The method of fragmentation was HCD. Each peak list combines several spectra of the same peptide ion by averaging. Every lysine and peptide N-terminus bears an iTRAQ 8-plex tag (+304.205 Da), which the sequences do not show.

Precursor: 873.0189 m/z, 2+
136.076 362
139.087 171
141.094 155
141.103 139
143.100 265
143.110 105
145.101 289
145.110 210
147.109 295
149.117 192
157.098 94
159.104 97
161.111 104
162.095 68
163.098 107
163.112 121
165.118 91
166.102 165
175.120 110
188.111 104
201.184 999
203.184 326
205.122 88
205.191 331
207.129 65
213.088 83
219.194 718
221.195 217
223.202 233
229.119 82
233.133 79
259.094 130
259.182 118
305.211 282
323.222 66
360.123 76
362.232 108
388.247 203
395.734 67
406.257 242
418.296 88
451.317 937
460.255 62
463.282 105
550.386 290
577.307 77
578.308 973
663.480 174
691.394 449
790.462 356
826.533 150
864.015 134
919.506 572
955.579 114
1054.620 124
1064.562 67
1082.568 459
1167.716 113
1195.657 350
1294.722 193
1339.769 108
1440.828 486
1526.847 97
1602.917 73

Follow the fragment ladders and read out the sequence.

In neutral form, the 2+ precursor at m/z 873.0189 has a mass of 1744.023 Da.

y ladder from the C-terminus, baseline water + proton = 19.018:
y1 451.317: +432.299 = K(+304.21)
y2 550.386: +99.069 = V
y3 663.480: +113.094 = L/I
y4 826.533: +163.053 = Y
y5 955.579: +129.046 = E
y7 1167.716: +212.137 = a gap, perhaps L/I + V
y9 1339.769: +172.053 = a gap, perhaps D + G
Gap from the last y ion to MH+: 405.26 = T with the terminal +304.21

b series (read from the N-terminus; start 1.007, a proton):
b1 406.257: +405.250 = T with the terminal +304.21
b2 463.282: +57.025 = G
b3 578.308: +115.026 = D
b4 691.394: +113.086 = L/I
b5 790.462: +99.068 = V
b6 919.506: +129.044 = E
b7 1082.568: +163.062 = Y
b8 1195.657: +113.089 = L/I
b9 1294.722: +99.065 = V
From: last b ion; to: whole peptide (MH+ - H2O); difference: 432.30 = K(+304.21)

Record: peptide TGDIVEYLVK, matched; mass 1744.023 Da, calculated. Telling L from I takes more than these masses.

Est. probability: 0.99
Assignments:
451.317 y1
550.386 y2
663.480 y3
826.533 y4
955.579 y5
1167.716 y7
1339.769 y9
406.257 b1
463.282 b2
578.308 b3
691.394 b4
790.462 b5
919.506 b6
1082.568 b7
1195.657 b8
1294.722 b9
1064.562 b7-H2O
864.015 precursor-H2O^2+
229.119 int. DI
136.076 imm. Y
305.211 tag ion